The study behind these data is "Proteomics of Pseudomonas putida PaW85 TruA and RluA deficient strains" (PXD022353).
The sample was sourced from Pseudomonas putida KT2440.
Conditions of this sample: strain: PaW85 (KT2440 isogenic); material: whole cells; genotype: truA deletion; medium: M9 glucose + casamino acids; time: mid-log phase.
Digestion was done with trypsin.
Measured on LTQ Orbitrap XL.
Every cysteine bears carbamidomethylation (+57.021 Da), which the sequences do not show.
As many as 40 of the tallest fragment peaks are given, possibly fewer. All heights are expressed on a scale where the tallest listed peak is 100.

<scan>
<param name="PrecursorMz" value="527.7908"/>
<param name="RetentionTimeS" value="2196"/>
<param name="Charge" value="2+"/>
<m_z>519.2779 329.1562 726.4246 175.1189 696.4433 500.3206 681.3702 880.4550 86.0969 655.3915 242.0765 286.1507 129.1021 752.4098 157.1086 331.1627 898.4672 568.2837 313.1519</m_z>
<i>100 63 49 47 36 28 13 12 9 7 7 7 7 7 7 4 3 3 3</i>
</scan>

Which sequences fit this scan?
RGDAPAIAQR (confidence 0.99)

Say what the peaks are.
y1 175.1189
y6 655.3915
y7 726.4246
y9 898.4672
b3 329.1562
b6 568.2837
b7 681.3702
b8 752.4098
b9 880.4550
y1-18 157.1086
y2-17 286.1507
precursor-17(2+) 519.2779
immonium L/I 86.0969

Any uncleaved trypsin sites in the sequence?
Missed cleavage count: 1; located after R1.

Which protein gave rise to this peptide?
Gamma-aminobutyrate permease (gabP-I, Q88R50), residues 317 to 326.